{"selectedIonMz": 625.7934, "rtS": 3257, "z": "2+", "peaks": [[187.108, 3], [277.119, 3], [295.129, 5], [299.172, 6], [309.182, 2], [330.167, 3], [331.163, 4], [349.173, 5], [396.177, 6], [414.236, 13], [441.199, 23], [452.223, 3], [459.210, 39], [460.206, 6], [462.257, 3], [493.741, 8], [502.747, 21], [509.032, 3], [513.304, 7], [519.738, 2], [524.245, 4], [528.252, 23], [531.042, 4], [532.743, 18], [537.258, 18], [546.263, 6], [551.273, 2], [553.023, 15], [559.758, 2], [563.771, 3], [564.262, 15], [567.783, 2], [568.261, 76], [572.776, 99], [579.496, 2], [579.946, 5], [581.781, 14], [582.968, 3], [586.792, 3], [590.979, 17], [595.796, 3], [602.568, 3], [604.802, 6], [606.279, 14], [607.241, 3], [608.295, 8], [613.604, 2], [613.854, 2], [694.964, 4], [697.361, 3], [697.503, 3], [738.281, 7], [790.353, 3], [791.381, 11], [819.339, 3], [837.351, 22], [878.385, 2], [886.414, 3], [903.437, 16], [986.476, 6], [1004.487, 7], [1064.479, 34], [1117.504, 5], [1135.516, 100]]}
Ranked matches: {"VSSGEM(ox)MVGGLAP": 0.90, "VSSGEMM(ox)VGGLAP": 0.10}
Intensity explained: 29%; Bond coverage: 8 of 12
Peak assignments under the best match: 414.236 = y5; 513.304 = y6; 791.381 = y8; 187.108 = b2; 331.163 = b4; 460.206 = b5; 607.241 = b6; 738.281 = b7; 837.351 = b8; 1064.479 = b11; 1135.516 = b12; 819.339 = b8-H2O; 1117.504 = b12-H2O; 299.172 = internal GGLA

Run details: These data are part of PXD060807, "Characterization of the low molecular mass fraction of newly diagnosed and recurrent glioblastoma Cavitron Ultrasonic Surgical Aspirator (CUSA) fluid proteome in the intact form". Species sampled: Homo sapiens. The sample: material: CUSA fluid from 5-ALA negative periphery; clinical group: newly diagnosed glioblastoma; extract: <10 kDa filtrate, intact peptides (FASP); pooling: pooled across patients. Prep note: protease digestion skipped. The mass spectrometer was LTQ Orbitrap Elite.